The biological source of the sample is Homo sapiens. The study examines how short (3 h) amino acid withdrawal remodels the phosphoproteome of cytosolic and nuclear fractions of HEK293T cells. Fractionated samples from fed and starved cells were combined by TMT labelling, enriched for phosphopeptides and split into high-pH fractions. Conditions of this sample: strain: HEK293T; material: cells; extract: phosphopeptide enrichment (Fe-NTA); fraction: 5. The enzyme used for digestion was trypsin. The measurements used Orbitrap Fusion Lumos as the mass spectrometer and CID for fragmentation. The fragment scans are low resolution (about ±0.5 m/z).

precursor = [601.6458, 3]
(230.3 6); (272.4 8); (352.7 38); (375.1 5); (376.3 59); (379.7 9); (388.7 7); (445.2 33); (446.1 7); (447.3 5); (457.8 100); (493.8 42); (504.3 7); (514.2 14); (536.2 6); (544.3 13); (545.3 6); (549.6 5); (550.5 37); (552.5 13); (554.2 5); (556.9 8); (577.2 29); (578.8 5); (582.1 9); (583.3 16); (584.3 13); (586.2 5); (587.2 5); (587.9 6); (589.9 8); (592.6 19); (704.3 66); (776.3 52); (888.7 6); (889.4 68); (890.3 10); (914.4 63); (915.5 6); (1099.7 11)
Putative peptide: (tmt)-TQSTEIPLPPAS(ph)PR
Estimated confidence: 0.90
Modifications: a TMT 6/10/11-plex tag on the N-terminus and phosphorylation on S12
Monoisotopic mass: 1801.9178 Da
Precursor error: -1.2 ppm
Matched intensity: 69%
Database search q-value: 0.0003
Source protein: Serine/threonine-protein kinase WNK3 (WNK3, Q9BYP7)
Position in protein: 1574-1587
Organism: Homo sapiens
Precursor neutral mass: 1801.916 Da
Ions assigned:
mz,ion
272.4,y2
704.3,y6
352.7,y6++
914.4,y8
457.8,y8++
514.2,y9++
578.8,y10++
230.3,b2++
776.3,b5
388.7,b5++
889.4,b6
445.2,b6++
493.8,b7++
1099.7,b8
550.5,b8++
589.9,b9-H2O++
890.3,b6 13C
915.5,y8 13C